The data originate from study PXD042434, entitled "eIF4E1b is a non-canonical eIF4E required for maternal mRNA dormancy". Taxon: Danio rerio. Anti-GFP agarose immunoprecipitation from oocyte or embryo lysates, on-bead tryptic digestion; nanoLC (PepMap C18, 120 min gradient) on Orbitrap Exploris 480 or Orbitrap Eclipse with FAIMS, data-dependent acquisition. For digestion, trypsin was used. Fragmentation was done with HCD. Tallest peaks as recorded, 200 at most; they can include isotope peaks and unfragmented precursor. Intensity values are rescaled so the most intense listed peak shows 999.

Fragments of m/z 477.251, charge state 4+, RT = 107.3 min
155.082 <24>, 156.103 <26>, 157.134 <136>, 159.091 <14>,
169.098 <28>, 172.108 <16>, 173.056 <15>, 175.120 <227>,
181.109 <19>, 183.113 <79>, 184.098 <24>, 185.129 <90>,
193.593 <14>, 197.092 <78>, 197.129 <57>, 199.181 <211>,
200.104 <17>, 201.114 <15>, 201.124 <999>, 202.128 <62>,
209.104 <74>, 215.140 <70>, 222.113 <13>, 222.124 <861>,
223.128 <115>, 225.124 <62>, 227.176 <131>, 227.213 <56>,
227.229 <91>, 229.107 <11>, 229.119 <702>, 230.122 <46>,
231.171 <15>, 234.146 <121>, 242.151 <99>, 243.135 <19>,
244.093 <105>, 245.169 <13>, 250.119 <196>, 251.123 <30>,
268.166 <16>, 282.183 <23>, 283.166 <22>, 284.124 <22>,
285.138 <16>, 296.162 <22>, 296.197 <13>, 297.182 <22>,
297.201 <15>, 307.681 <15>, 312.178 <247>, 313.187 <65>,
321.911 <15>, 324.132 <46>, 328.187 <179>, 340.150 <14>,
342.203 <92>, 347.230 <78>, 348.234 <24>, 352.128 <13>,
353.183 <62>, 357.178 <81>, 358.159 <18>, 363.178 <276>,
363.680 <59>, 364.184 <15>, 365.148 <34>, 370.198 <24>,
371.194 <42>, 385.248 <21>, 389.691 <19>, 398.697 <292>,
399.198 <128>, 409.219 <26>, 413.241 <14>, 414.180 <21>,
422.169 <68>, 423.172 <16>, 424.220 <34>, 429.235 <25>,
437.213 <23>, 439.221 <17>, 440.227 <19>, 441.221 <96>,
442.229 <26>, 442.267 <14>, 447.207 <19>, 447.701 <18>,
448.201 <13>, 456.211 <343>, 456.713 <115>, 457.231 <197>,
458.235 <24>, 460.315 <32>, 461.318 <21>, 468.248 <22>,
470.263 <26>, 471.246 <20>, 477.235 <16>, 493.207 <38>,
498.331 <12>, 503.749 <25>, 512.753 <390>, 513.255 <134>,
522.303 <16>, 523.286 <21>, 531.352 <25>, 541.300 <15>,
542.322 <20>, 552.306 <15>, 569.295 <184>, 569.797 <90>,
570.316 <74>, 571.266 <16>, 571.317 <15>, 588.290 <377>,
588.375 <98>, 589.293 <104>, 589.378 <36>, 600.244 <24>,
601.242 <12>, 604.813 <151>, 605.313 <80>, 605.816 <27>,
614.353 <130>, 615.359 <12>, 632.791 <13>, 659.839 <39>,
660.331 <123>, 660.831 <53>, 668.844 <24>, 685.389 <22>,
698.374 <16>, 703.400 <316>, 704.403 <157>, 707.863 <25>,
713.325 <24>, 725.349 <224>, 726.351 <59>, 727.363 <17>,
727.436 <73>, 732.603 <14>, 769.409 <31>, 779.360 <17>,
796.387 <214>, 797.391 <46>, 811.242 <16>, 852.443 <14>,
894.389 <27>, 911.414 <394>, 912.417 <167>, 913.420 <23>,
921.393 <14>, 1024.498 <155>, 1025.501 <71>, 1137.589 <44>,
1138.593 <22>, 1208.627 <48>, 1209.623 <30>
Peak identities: 175.120 -> y1 +R | 312.178 -> y2 +H | 441.221 -> y3 +E | 588.290 -> y4 +F | 725.349 -> y5 +H | 363.178 -> y5^2 | 796.387 -> y6 +A | 398.697 -> y6^2 | 911.414 -> y7 +D | 456.211 -> y7^2 | 1024.498 -> y8 +I | 512.753 -> y8^2 | 1137.589 -> y9 +L | 569.295 -> y9^2 | 1208.627 -> y10 +A | 604.813 -> y10^2 | 668.844 -> y11^2 +Q | 229.119 -> b2 +DL | 328.187 -> b3 +V | 457.231 -> b4 +E | 570.316 -> b5 +L | 698.374 -> b6 +Q | 769.409 -> b7 +A | 571.266 -> y4-NH3 | 779.360 -> y6-NH3 | 389.691 -> y6-H2O^2 | 894.389 -> y7-NH3 | 447.207 -> y7-H2O^2 | 447.701 -> y7-NH3^2 | 503.749 -> y8-H2O^2 | 659.839 -> y11-H2O^2 | 660.331 -> y11-NH3^2 | 439.221 -> b4-H2O | 552.306 -> b5-H2O | 201.124 -> a2 | 429.235 -> a4 | 542.322 -> a5 | 157.134 -> int AL-CO | 172.108 -> int QA-CO | 181.109 -> int AH-CO | 185.129 -> int AL | 199.181 -> int LI-CO | 200.104 -> int QA | 209.104 -> int AH | 215.140 -> int EL-CO | 225.124 -> int EL-H2O | 227.176 -> int LI | 242.151 -> int LQ | 243.135 -> int EL | 285.138 -> int HF | 313.187 -> int LQA | 324.132 -> int DAH | 342.203 -> int LVE | 353.183 -> int ELQ-H2O | 371.194 -> int ELQ | 413.241 -> int ALID | 414.180 -> int HFE | 437.213 -> int IDAH | 442.229 -> int ELQA | 470.263 -> int VELQ | 202.128 -> a2+i | 230.122 -> b2+i | 363.680 -> y5^2+i | 364.184 -> y5^2+2i | 399.198 -> y6^2+i | 448.201 -> y7-NH3^2+i | 456.713 -> y7^2+i | 458.235 -> b4+i | 513.255 -> y8^2+i | 569.797 -> y9^2+i | 571.317 -> b5+i | 589.293 -> y4+i | 605.313 -> y10^2+i | 605.816 -> y10^2+2i | 660.831 -> y11-NH3^2+i | 726.351 -> y5+i | 797.391 -> y6+i | 912.417 -> y7+i | 913.420 -> y7+2i | 1025.501 -> y8+i | 1138.593 -> y9+i | 1209.623 -> y10+i
Candidates:
#1 DLVELQALIDAHFEHR [almost certain]
Monoisotopic mass: 1904.9745 Da; Intensity explained: 70%; Cleavages seen: 14 of 15; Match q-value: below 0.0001; Source protein: Troponin T type 3b (Skeletal, fast) isoform X2 (tnnt3b, A0AB32TXX1); Protein positions: 111-126; Organism: Danio rerio